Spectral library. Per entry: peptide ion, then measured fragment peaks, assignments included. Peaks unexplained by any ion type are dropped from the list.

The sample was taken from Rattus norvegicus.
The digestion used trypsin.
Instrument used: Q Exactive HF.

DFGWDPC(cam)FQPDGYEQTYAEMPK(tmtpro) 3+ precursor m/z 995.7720
120.081 3 immonium F
136.076 13 immonium Y
159.092 10 immonium W
185.092 1 internal DP-CO
201.087 3 internal AE
212.103 2 internal QT-H2O
213.087 2 internal DP
216.113 2 internal GW-CO
230.096 2 internal PC(cam)-CO
230.113 1 internal QT
235.108 10 a2
237.123 2 internal TY-CO
244.108 3 internal GW
258.091 7 internal PC(cam)
263.103 4 b2
265.118 2 internal TY
270.109 2 internal PDG
302.114 1 b3-H2O
305.215 3 tag ion
320.124 5 b3
336.156 1 internal TYA
341.146 2 internal QPD
359.135 5 internal GWD
364.150 2 internal YAE
373.117 2 internal DPC(cam)
405.159 4 internal PC(cam)F
433.172 3 internal PDGY
436.165 2 internal C(cam)FQ
451.320 13 y1
478.210 3 a4
506.203 4 b4
520.186 3 internal DPC(cam)F
533.218 13 internal PC(cam)FQ
548.373 100 y2
562.214 5 internal PDGYE
603.219 1 b5-H2O
621.231 6 b5
661.404 1 y3-H2O
679.413 15 y3
690.274 7 internal PDGYEQ
718.287 1 b6
745.299 3 internal PC(cam)FQPD
790.445 3 y4-H2O
808.456 9 y4
878.313 2 b7
879.493 11 y5
1025.378 5 b8
1042.556 4 y6
1143.605 2 y7
1153.444 12 b9
Probability correct: 99%

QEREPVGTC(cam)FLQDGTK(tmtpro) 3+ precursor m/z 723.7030
120.081 98 immonium F
141.066 4 internal GT-H2O
159.076 5 internal GT
242.150 8 internal LQ
244.093 8 internal QD
262.085 4 internal TC(cam)
280.112 15 internal C(cam)F-CO
301.096 8 internal GTC(cam)-H2O
305.214 20 tag ion
308.106 11 internal C(cam)F
319.107 5 internal GTC(cam)
357.177 5 internal LQD
398.701 4 b7 2+
414.210 8 b3
421.190 4 internal C(cam)FL
449.224 6 b8 2+
451.320 76 y1
526.225 5 b4-NH3
534.358 4 y2-H2O
543.251 16 b4
552.368 30 y2
591.379 14 y3-H2O
609.389 100 y3
640.304 4 b5
706.405 19 y4-H2O
711.379 30 a6
739.374 46 b6
779.368 8 b7-NH3
796.395 24 b7
834.464 30 y5-H2O
835.448 44 y5-NH3
852.475 50 y5
869.447 16 y13-H2O 2+
879.432 43 b8-H2O
880.419 11 b8-NH3
897.442 39 b8
965.559 14 y6
1029.478 25 a9
1039.463 28 b9-H2O
1040.447 13 b9-NH3
1057.474 65 b9
1176.547 74 a10
1186.531 12 b10-H2O
1187.519 7 b10-NH3
1204.542 58 b10
1289.629 43 a11
1299.614 4 b11-H2O
1317.626 27 b11
Probability correct: 99%